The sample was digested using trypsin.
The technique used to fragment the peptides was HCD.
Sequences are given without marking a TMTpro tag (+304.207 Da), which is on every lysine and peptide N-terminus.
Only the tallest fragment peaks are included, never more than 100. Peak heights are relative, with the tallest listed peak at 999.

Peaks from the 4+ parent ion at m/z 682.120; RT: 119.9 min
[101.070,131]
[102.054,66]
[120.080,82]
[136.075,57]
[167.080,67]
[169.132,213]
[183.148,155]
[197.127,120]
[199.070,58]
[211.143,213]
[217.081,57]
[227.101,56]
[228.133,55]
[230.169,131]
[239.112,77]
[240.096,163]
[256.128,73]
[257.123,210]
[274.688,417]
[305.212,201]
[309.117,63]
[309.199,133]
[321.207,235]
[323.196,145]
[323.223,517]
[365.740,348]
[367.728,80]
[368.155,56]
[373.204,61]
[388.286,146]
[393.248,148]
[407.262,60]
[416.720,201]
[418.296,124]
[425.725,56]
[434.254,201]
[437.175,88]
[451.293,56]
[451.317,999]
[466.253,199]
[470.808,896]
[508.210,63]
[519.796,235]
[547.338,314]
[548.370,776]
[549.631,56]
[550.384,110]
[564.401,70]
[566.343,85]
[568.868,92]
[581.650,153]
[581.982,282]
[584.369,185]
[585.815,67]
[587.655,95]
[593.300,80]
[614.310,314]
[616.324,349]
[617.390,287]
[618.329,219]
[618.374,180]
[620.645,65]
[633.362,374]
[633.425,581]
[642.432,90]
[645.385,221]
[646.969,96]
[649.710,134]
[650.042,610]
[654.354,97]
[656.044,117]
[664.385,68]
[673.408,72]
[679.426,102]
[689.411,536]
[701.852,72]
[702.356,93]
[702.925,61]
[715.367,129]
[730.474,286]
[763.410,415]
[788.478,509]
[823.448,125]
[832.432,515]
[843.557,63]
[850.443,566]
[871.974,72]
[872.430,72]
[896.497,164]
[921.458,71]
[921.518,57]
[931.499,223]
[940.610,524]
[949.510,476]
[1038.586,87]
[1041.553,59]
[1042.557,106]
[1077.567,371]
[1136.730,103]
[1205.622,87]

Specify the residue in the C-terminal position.
It is lysine (K).

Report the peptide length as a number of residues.
It contains 19 residues.

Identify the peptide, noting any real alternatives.
1. ELSESVQQQSAPVPLIS[Phospho]PK - 0.99

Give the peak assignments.
451.317 (y1), 470.808 (y6-98^2), 548.370 (y2), 850.443 (b5), 940.610 (y6-98), 832.432 (b5-18), 949.510 (b6), 274.688 (y2^2), 763.410 (b4), 1077.567 (b7), 365.740 (y4-98^2), 547.338 (b2), 617.390 (y3-98), 730.474 (y4-98), 519.796 (y6^2), 931.499 (b6-18), 211.143 (internal-PL), 169.132 (internal-PV-28), 257.123 (internal-QQ), 305.212 (intact tag), 434.254 (b1), 183.148 (internal-PL-28), 309.199 (y3-98^2), 101.070 (immonium Q), 715.367 (y3), 197.127 (internal-PV), 1136.730 (y8-98), 568.868 (y8-98^2), 1038.586 (y6), 1205.622 (b8), 256.128 (internal-SAP), 102.054 (immonium E), 843.557 (y5-98), 407.262 (internal-PVPL), 199.070 (internal-SE-18), 217.081 (internal-SE), 921.518 (a6), 228.133 (internal-VQ)

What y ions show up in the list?
y1, y2, y3 and y6.

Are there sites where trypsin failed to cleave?
None.

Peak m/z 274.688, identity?
m/z 274.688 = y2^2; the last 2 residues (PK), charge 2+.